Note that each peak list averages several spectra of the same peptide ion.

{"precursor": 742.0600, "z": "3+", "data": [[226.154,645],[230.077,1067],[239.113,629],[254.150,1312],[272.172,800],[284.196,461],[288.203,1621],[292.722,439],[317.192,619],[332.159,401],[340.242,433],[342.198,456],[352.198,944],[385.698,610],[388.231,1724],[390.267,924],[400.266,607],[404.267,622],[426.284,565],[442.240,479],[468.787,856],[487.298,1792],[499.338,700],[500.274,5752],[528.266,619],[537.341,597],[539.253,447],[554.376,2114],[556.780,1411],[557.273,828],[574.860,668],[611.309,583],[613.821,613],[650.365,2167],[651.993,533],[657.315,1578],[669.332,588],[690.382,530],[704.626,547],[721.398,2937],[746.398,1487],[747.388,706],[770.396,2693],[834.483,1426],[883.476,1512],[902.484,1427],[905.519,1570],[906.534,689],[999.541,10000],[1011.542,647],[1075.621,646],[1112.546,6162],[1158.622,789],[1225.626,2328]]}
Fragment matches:
272.172: y2 +PR
400.266: y3 +K
499.338: y4 +V
746.398: y6 +SC(+57.02)
902.484: y8 +GV
999.541: y9 +P
500.274: y9^2
342.198: b3 +NRA
528.266: b4 +W
657.315: b5 +E
770.396: b6 +L
385.698: b6^2
883.476: b7 +I
442.240: b7^2
1112.546: b9 +ND
556.780: b9^2
1225.626: b10 +I
226.154: internal KP
230.077: internal ND
254.150: internal PGV
557.273: b9^2 iso1
Call: NRAWELINDIPGVSC(+57.02)VKPR 99%
Monoisotopic mass: 2223.1583 Da | Cleavages seen: 12 of 18 | Protein match: Glutamate-pyruvate aminotransferase AlaA (alaA, P0A959) | Residues the ladder does not order: N1-A3, N8-D9, G12-V13, S14-C15, P18-R19

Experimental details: Sample organism: Escherichia coli. Which fragmentation method? HCD.